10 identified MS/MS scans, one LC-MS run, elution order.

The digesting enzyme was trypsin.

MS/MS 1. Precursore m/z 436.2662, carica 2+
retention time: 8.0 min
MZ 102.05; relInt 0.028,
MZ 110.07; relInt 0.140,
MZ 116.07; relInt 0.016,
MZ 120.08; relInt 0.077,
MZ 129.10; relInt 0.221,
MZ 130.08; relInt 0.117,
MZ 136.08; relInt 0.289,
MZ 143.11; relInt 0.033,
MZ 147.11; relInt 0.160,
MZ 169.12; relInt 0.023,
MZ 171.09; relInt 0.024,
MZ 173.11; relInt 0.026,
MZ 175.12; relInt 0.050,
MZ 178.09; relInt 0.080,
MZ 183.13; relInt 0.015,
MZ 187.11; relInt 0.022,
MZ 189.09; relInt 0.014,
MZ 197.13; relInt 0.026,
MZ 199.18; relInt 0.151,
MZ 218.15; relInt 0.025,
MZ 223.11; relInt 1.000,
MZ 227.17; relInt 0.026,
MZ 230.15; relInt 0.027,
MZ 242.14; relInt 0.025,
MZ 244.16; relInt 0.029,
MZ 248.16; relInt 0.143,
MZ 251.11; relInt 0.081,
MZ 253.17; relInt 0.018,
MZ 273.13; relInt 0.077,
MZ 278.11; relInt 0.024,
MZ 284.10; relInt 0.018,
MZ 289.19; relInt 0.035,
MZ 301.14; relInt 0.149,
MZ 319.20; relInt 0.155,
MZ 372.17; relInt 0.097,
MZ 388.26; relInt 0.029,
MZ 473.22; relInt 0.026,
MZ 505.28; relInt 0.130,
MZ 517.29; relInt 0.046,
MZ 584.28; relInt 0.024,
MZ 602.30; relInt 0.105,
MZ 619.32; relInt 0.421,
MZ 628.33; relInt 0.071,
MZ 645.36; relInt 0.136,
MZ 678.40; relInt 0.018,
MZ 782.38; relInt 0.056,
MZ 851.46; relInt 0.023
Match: LLQEVAAK
Conf.: probable, 90%
Also possible: nothing close
Molecular formula: C39H70N10O12; Bonds covered: 5 of 7
Marked peaks:
  218.15 y_2 +AK
  289.19 y_3 +A
  388.26 y_4 +V
  517.29 y_5 +E
  645.36 y_6 +Q
  227.17 b_2 +LL
  628.33 y_6-NH3
  199.18 a_2

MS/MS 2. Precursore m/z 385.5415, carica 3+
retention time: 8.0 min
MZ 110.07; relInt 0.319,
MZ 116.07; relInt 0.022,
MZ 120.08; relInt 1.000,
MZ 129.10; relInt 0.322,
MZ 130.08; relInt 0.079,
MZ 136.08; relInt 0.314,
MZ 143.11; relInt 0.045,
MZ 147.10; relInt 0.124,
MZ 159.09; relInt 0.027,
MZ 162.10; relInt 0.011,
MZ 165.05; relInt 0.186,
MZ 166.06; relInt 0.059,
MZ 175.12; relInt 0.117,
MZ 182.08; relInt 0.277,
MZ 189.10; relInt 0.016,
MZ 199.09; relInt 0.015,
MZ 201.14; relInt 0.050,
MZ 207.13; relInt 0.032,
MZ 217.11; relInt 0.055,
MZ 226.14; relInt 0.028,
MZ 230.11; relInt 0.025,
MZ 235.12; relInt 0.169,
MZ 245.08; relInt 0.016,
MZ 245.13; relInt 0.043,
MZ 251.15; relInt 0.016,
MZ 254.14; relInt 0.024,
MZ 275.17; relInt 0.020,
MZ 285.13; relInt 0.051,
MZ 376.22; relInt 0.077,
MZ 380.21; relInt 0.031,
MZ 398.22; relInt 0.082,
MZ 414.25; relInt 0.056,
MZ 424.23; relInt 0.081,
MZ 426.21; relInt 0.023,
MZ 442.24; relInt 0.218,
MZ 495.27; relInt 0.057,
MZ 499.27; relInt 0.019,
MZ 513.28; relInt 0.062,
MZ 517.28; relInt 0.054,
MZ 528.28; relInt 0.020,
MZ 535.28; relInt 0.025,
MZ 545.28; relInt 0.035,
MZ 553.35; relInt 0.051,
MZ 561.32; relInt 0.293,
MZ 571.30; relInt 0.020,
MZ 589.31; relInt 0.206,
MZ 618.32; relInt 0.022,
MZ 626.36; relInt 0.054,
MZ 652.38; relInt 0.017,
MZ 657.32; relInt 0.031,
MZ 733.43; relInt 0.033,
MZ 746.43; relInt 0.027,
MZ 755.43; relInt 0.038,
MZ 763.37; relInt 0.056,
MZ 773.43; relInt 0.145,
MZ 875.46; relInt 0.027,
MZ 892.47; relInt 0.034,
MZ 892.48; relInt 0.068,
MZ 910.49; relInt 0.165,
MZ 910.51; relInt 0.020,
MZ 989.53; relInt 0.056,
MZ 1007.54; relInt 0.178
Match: FPHFIHTQK
Conf.: confident, 99%
Also possible: nothing close
Molecular formula: C56H79N15O12; Bonds covered: 7 of 8
Marked peaks:
  275.17 y_2 +QK
  376.22 y_3 +T
  513.28 y_4 +H
  626.36 y_5 +I
  773.43 y_6 +F
  910.49 y_7 +H
  1007.54 y_8 +P
  245.13 b_2 +FP
  495.27 y_4-H2O
  755.43 y_6-H2O
  892.48 y_7-H2O
  989.53 y_8-H2O
  398.22 internal HFI
  110.07 H immonium
  120.08 F immonium

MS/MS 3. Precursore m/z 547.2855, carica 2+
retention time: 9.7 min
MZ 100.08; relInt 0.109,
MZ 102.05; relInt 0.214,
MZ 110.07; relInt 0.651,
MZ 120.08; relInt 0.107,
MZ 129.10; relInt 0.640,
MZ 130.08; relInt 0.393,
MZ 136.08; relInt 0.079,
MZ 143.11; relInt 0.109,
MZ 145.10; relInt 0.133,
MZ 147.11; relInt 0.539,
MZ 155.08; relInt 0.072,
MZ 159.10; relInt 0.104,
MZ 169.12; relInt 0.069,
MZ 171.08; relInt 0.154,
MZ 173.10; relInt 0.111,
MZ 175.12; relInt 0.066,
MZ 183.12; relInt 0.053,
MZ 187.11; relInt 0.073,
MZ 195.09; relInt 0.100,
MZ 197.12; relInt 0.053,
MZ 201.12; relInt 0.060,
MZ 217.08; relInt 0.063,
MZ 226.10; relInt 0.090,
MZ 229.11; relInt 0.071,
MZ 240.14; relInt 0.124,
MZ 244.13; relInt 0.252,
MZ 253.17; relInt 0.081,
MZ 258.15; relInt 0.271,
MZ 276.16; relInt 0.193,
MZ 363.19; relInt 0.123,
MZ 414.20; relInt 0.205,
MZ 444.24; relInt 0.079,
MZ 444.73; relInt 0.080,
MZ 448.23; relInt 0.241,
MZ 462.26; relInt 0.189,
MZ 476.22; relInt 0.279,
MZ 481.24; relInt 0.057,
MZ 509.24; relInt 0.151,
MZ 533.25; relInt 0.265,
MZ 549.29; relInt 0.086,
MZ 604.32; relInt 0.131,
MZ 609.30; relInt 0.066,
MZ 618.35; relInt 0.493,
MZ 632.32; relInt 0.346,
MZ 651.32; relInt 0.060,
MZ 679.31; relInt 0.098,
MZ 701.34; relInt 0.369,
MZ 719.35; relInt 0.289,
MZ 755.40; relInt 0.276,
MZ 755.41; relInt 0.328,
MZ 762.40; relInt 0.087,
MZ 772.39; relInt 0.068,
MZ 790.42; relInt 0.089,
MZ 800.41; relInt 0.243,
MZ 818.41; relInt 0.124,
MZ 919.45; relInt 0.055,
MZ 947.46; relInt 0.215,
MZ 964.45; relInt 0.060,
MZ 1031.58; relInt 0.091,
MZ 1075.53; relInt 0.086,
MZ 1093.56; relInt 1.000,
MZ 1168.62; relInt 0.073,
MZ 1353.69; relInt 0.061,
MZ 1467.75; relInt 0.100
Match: (pyro)-QNIHGVSVEK
Conf.: confident, 99%
Also possible: nothing close
Molecular formula: C47H76N14O16; Bonds covered: 7 of 9
Marked peaks:
  276.16 y_2 +EK
  462.26 y_4 +SV
  618.35 y_6 +GV
  755.40 y_7 +H
  476.22 b_4
  533.25 b_5 +G
  632.32 b_6 +V
  719.35 b_7 +S
  818.41 b_8 +V
  947.46 b_9 +E
  258.15 y_2-H2O
  701.34 b_7-H2O
  800.41 b_8-H2O
  448.23 a_4
  604.32 a_6
  790.42 a_8
  1093.56 precursor
  244.13 internal GVS
  102.05 E immonium
  110.07 H immonium
Another precursor seems to contribute: ATNGGAHGVINVSVSEK/3 at m/z 547.29, with y_3 363.19, y_5 549.29, y_7 762.40, y_10 1031.58, y_15 1467.75

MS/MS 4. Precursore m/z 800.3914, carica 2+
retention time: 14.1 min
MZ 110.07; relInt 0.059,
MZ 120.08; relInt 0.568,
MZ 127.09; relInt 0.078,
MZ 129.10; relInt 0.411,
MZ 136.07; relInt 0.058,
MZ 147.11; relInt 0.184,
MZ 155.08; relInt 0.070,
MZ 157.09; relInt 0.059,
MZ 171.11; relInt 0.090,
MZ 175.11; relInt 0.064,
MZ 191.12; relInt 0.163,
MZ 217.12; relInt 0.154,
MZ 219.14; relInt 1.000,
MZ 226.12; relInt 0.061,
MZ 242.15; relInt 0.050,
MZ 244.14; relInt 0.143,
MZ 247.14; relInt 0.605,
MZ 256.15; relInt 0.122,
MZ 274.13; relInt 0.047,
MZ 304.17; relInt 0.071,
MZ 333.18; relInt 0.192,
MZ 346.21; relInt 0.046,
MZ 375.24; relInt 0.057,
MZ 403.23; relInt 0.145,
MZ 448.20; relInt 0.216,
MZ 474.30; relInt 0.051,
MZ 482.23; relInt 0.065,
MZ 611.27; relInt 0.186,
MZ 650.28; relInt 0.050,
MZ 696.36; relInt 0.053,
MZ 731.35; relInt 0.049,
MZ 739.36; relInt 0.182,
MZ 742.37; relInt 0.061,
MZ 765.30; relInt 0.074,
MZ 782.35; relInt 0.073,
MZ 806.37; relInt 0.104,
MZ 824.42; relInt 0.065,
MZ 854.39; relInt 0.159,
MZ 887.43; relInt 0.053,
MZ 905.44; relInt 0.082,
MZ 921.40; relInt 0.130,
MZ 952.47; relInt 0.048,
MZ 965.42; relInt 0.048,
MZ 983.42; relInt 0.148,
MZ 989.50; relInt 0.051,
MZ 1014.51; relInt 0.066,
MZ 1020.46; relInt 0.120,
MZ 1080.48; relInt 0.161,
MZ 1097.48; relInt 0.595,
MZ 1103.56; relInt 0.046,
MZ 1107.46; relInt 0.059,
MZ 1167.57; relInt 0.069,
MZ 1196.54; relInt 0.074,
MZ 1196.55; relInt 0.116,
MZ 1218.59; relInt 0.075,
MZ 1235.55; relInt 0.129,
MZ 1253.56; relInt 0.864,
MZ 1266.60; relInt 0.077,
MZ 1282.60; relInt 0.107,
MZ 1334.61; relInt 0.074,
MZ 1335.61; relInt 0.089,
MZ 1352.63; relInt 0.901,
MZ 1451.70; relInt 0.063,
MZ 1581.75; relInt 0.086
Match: AFVDSGAQQTIM(ox)STK
Conf.: confident, 99%
Also possible: nothing close
Molecular formula: C67H110N18O25S; Bonds covered: 8 of 14
Marked peaks:
  147.11 y_1 +K
  482.23 y_4 +M(ox)ST
  696.36 y_6 +TI
  824.42 y_7 +Q
  952.47 y_8 +Q
  1167.57 y_11 +SGA
  1282.60 y_12 +D
  1352.63 b_13
  129.10 y_1-H2O
  1218.59 y_12-CH4SO
  1334.61 b_13-H2O
  191.12 a_2
  120.08 F immonium
  1335.61 b_13-H2O iso1

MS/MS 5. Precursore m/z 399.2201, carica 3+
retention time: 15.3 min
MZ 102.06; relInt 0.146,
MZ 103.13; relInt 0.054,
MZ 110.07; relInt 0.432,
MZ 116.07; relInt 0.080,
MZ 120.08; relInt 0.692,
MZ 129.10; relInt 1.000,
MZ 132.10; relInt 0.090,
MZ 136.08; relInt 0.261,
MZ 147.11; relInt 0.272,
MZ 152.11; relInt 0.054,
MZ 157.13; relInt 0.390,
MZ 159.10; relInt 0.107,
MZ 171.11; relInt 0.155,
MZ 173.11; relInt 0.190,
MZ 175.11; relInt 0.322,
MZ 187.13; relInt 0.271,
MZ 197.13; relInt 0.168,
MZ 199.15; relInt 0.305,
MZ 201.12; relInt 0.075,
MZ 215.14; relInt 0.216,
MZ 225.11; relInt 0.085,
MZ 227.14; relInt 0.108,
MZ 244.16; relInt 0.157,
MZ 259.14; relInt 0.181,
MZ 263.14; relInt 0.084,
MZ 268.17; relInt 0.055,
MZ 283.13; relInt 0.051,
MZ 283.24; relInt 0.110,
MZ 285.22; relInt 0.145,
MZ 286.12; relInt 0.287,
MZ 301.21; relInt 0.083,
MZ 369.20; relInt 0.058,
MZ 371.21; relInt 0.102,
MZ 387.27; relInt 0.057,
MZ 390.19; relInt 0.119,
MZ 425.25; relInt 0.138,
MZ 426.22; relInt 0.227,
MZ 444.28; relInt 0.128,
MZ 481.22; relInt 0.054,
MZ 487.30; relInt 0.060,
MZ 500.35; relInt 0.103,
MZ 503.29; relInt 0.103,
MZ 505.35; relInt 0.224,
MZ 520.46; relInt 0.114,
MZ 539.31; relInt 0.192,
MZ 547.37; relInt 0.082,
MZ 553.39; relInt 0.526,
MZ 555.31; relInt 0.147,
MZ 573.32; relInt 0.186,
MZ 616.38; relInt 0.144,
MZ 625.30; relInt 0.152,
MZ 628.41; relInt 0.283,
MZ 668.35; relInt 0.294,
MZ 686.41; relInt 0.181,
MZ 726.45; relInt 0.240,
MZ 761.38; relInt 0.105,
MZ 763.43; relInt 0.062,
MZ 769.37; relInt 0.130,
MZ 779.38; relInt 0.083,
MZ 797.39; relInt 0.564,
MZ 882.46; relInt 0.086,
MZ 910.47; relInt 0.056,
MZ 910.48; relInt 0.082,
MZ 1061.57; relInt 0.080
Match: LTAIEELGHGR
Conf.: confident, 99%
Also possible: nothing close
Molecular formula: C51H86N16O17; Bonds covered: 7 of 10
Marked peaks:
  369.20 y_3 +HGR
  426.22 y_4 +G
  539.31 y_5 +L
  668.35 y_6 +E
  797.39 y_7 +E
  910.47 y_8 +I
  215.14 b_2 +LT
  779.38 y_7-H2O
  390.19 y_7-H2O++
  197.13 b_2-H2O
  268.17 b_3-H2O
  102.06 E immonium
  110.07 H immonium

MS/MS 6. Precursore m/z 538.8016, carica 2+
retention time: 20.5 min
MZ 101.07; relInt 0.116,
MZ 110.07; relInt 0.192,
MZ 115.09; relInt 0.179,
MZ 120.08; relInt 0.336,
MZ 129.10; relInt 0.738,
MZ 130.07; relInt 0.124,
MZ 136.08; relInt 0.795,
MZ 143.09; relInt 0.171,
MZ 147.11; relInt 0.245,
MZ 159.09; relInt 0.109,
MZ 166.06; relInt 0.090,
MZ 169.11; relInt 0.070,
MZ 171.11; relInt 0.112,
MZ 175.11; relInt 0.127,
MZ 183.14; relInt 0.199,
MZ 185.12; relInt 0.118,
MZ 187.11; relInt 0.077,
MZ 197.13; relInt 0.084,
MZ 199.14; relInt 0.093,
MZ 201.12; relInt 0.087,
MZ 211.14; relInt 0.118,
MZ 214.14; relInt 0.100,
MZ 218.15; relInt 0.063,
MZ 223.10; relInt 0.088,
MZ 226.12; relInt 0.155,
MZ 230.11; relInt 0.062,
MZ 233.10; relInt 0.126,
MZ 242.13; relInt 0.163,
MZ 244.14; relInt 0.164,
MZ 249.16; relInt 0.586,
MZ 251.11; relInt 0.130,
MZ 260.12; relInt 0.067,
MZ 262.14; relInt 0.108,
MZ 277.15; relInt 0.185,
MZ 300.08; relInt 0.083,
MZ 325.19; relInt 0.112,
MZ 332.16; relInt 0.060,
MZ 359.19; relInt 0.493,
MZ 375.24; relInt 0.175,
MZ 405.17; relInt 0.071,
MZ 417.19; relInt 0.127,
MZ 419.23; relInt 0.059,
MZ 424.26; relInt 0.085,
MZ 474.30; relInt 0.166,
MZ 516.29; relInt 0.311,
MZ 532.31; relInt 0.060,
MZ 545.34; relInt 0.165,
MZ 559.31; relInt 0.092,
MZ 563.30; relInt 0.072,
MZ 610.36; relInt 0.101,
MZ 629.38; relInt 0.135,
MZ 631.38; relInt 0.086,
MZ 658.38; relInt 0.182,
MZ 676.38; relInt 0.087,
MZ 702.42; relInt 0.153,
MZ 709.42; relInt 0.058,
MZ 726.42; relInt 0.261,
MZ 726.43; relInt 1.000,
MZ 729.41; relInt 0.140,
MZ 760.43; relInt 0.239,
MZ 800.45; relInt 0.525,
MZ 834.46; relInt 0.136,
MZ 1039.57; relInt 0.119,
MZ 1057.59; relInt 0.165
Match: YLAAVTVPDK
Conf.: probable, 90%
Also possible: YIAAVTVPDK (unlikely, 5%)
I/L variants: identical fragment masses.
Molecular formula: C50H81N11O15; Bonds covered: 6 of 9
Marked peaks, assuming the first:
  262.14 y_2 +DK
  359.19 y_3 +P
  559.31 y_5 +TV
  658.38 y_6 +V
  729.41 y_7 +A
  800.45 y_8 +A
  277.15 b_2 +YL
  419.23 b_4 +AA
  249.16 a_2
  136.08 Y immonium

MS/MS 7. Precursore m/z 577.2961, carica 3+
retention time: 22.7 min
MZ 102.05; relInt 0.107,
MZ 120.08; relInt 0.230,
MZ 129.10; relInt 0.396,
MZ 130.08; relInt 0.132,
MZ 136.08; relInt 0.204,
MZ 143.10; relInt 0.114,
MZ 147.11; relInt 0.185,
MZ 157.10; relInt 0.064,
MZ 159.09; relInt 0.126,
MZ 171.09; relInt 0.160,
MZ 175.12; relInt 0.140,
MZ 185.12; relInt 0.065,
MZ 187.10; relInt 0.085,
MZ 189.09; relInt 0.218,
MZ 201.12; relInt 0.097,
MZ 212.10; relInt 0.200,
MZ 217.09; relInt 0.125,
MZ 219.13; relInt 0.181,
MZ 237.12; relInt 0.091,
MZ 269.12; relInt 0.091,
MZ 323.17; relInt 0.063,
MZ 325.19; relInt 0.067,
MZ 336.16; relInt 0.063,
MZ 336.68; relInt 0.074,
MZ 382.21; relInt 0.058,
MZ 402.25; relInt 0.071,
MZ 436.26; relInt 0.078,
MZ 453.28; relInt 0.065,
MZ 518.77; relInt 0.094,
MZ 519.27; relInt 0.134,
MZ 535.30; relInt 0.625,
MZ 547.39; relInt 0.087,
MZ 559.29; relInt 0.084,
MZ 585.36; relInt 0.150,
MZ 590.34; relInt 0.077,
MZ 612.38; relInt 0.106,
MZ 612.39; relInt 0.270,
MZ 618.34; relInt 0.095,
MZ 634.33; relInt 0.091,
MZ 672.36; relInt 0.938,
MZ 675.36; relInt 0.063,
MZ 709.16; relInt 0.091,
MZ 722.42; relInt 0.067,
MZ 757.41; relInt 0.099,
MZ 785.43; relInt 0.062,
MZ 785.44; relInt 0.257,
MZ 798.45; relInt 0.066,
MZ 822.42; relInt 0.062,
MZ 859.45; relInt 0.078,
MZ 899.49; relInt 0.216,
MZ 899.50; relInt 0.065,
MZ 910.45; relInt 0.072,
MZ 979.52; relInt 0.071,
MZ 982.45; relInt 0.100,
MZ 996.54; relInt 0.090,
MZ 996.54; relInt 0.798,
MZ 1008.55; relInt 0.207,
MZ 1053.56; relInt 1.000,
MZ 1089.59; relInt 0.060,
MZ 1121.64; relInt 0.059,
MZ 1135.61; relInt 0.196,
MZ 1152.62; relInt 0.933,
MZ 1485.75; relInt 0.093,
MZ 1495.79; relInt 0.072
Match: SEQTYINTAHPDLLK
Conf.: probable, 90%
Also possible: nothing close
Molecular formula: C76H120N20O26; Bonds covered: 5 of 14
Marked peaks:
  585.36 y_5
  722.42 y_6 +H
  1008.55 y_9 +NTA
  1121.64 y_10 +I
  757.41 y_13++ +QTY
  634.33 y_11-NH3++
  1495.79 y_13-H2O
  189.09 a_2
  102.05 E immonium
  136.08 Y immonium

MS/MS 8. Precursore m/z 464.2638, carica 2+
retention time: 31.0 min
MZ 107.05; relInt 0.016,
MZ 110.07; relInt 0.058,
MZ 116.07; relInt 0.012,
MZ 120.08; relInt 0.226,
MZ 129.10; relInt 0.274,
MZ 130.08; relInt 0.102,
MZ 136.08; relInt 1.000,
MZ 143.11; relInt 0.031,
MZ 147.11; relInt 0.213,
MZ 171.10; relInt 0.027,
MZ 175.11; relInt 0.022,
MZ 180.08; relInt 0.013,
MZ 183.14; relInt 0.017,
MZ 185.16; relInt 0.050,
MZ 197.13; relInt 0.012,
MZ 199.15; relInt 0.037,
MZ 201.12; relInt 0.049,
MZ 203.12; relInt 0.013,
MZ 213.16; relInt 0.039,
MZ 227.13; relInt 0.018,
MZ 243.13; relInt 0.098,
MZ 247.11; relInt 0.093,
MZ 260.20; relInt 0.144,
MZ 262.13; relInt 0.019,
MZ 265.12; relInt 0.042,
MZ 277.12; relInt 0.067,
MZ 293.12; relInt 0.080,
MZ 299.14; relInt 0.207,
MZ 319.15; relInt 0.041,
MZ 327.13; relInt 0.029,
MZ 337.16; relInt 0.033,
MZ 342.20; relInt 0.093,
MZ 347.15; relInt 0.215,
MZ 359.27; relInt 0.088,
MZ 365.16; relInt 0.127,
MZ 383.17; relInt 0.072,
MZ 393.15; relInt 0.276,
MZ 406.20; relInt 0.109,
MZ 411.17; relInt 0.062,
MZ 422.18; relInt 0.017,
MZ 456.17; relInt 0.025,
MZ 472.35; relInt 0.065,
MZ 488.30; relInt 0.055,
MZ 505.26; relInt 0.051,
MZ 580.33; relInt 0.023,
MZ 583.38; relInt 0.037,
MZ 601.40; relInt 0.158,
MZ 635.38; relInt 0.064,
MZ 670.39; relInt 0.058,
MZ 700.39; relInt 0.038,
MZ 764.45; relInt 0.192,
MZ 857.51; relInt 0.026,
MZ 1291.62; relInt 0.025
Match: YYELVIK
Conf.: confident, 99%
Also possible: nothing close
Molecular formula: C46H70N8O12; Bonds covered: 5 of 6
Marked peaks:
  260.20 y_2 +IK
  359.27 y_3 +V
  472.35 y_4 +L
  601.40 y_5 +E
  764.45 y_6 +Y
  327.13 b_2 +YY
  456.17 b_3 +E
  129.10 y_1-H2O
  583.38 y_5-H2O
  299.14 a_2
  342.20 internal ELV
  406.20 internal YEL
  505.26 internal YELV
  136.08 Y immonium

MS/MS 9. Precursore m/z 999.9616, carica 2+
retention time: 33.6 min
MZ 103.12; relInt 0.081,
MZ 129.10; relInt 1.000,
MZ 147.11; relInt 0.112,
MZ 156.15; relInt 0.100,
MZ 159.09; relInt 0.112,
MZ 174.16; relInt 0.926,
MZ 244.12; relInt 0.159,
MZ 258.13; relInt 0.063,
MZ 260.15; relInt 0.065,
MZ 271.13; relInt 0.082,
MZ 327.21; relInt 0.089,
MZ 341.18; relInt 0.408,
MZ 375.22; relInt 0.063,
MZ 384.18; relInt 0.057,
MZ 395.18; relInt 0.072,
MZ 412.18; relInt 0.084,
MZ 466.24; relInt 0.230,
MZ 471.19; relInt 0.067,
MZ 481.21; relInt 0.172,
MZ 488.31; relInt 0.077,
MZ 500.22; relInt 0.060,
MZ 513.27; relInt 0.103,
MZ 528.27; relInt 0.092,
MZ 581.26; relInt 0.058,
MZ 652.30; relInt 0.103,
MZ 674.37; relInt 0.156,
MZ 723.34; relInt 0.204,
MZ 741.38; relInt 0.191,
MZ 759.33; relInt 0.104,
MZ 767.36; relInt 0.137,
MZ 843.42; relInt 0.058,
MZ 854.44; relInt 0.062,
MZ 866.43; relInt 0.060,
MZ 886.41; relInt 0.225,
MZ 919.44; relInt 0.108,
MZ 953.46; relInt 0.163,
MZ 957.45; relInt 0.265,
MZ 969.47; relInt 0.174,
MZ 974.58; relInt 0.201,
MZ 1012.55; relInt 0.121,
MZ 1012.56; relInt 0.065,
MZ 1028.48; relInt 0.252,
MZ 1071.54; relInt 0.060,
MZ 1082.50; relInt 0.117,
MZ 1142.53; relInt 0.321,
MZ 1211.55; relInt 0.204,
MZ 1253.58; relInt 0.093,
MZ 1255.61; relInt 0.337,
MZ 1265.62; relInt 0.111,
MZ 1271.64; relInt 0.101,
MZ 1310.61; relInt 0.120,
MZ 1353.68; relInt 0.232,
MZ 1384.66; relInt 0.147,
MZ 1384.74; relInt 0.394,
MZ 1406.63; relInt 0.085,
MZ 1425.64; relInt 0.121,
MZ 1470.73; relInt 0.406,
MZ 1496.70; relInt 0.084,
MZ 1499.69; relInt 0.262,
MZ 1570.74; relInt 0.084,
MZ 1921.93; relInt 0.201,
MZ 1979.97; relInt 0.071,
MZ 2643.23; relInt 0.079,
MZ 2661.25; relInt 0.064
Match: LTSNSADVEESVTDEFQK
Conf.: probable, 90%
Also possible: nothing close
Molecular formula: C83H131N21O36; Bonds covered: 8 of 17
Marked peaks:
  767.36 y_6
  866.43 y_7 +V
  953.46 y_8 +S
  1082.50 y_9 +E
  1211.55 y_10 +E
  1310.61 y_11 +V
  1425.64 y_12 +D
  1496.70 y_13 +A
  129.10 y_1-H2O

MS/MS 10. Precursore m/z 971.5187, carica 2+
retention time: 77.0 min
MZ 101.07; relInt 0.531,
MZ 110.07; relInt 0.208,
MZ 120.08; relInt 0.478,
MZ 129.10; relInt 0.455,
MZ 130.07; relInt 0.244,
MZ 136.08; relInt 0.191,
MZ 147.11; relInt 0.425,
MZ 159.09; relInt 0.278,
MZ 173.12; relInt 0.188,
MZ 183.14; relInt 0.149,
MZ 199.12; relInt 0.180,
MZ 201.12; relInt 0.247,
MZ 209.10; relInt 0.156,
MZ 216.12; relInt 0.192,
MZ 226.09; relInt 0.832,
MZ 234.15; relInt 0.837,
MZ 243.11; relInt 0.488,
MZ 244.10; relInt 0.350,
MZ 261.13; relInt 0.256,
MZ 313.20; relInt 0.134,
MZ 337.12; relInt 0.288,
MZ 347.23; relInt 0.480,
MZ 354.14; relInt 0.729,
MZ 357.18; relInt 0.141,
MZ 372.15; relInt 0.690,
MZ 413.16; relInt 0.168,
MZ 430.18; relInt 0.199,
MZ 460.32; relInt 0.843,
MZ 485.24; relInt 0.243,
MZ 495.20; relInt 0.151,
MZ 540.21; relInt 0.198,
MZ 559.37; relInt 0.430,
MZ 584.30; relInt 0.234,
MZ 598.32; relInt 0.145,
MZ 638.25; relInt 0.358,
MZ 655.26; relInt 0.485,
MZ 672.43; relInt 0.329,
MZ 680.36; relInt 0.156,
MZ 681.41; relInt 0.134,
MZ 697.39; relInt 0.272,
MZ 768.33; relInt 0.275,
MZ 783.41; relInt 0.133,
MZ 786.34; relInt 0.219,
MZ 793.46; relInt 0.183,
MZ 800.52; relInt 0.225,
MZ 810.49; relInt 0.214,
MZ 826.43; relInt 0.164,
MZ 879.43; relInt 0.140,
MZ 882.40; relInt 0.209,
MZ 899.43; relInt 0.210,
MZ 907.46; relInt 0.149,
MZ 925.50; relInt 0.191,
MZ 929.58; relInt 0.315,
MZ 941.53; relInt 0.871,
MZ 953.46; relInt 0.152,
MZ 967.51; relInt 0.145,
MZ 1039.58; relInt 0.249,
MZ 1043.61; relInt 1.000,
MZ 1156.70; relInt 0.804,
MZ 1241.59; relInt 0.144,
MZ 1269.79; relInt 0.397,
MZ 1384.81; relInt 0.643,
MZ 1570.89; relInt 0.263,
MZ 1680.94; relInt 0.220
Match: ENQWDLLNEQLVLLSK
Conf.: confident, 99%
Also possible: nothing close
Molecular formula: C87H140N22O28; Bonds covered: 11 of 15
Marked peaks:
  234.15 y_2 +SK
  347.23 y_3 +L
  460.32 y_4 +L
  800.52 y_7 +QLV
  929.58 y_8 +E
  1043.61 y_9 +N
  1156.70 y_10 +L
  1269.79 y_11 +L
  1384.81 y_12 +D
  1570.89 y_13 +W
  244.10 b_2 +EN
  372.15 b_3 +Q
  786.34 b_6 +WDL
  899.43 b_7 +L
  1680.94 y_14-H2O
  354.14 b_3-H2O
  655.26 b_5-H2O
  768.33 b_6-H2O
  882.40 b_7-NH3
  243.11 internal NQ
  357.18 internal LNE
  430.18 internal QWD
  485.24 internal LNEQ
  101.07 Q immonium